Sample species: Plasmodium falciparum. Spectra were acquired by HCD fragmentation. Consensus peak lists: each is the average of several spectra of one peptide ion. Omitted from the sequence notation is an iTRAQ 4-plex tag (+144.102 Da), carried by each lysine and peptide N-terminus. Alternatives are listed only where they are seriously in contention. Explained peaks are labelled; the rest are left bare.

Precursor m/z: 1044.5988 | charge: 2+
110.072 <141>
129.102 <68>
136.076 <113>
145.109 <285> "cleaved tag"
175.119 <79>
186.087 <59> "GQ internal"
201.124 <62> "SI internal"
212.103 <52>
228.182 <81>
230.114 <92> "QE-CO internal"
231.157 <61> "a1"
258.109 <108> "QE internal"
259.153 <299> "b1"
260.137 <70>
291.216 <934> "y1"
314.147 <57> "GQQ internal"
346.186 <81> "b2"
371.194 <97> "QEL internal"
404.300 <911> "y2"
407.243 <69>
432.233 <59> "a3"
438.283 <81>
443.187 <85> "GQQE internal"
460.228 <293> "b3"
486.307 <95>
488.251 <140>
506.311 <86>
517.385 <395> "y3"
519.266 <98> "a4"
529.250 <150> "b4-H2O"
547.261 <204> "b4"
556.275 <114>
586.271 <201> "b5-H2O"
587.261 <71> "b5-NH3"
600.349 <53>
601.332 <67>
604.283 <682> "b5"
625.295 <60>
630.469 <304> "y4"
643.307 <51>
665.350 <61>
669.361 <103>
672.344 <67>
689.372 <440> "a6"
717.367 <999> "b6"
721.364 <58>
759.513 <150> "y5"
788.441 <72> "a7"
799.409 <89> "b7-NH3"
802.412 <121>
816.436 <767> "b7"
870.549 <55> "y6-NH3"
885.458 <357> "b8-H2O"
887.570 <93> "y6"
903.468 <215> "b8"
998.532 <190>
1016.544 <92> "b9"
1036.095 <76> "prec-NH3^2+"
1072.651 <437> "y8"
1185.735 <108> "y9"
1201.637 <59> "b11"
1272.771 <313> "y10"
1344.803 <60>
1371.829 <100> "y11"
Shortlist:
1) NSNSGLVSIGQQELILK (0.99)
Calculated mass: 2087.1830 Da